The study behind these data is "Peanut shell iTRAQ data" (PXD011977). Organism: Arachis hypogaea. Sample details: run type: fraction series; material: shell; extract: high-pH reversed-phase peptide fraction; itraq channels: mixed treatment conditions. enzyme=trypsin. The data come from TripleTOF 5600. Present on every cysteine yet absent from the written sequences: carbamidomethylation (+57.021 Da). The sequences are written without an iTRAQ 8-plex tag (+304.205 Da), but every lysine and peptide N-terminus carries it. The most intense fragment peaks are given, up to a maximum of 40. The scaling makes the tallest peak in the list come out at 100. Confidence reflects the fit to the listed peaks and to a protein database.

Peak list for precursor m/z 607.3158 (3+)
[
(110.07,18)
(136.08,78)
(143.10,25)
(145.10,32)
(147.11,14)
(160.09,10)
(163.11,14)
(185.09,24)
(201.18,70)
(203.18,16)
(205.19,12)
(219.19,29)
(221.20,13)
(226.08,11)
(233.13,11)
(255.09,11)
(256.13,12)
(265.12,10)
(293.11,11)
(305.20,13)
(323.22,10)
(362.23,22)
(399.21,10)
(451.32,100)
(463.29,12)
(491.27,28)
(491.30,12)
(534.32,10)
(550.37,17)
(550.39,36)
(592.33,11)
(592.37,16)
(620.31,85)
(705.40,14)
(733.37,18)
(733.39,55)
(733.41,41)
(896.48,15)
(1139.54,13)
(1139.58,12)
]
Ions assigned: {"imm(Y)": 136.08, "int(YE-CO)": 265.12, "int(YE)": 293.11, "b1": 362.23, "y1": 451.32, "a2": 463.29, "b2": 491.27, "y2": 550.39, "a3": 592.33, "b3": 620.31, "a4": 705.40, "b4": 733.39, "b5": 896.48, "b7": 1139.54}
Top candidate: GEELYENMVK
Conf.: 0.99
Runners-up: n/a
Mods: only the fixed ones
Theoretical neutral mass: 1818.9647 Da
Precursor mass error: -21.5 ppm
Bond coverage: 8 of 9
Neutral mass: 1818.926 Da